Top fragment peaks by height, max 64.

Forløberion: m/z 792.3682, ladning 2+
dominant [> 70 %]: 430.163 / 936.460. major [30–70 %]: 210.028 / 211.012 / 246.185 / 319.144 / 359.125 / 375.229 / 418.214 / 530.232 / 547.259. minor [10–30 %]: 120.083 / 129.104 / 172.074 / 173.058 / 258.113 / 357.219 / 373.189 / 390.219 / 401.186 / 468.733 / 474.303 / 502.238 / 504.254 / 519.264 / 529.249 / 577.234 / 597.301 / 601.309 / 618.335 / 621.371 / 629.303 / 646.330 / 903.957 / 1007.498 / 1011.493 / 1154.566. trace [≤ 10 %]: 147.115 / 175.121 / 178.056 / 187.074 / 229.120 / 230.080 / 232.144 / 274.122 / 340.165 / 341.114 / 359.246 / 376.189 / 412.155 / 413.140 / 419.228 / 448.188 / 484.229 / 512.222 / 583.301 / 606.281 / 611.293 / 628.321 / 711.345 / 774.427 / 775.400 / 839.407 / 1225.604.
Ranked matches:
1. (+43.01)-EGEAFAPGANPMHGR [very likely, 90%]
Molecular formula: C66H98N22O22S; Mass error: +17.1 ppm; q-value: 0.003; Precursor neutral mass: 1582.722 Da
Annotation: 120.08 imm F | 173.06 b1 | 175.12 y1 | 230.08 b2 | 232.14 y2 | 258.11 int(GEA) | 340.17 int(PGAN) | 341.11 b3-H2O | 359.13 b3 | 373.19 int(FAPG) | 412.16 b4-H2O | 430.16 b4 | 468.73 y9^2 | 504.25 y10^2 | 577.23 b5 | 597.30 y5 | 711.35 y6 | 839.41 y8 | 936.46 y9 | 1007.50 y10 | 1154.57 y11 | 1225.60 y12

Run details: Conditions of this sample: material: bacterial cells; medium: meat simulation medium; time: exponential growth phase. Cleaved with trypsin. Peptides were fragmented with HCD and the spectra were recorded on Q Exactive HF-X.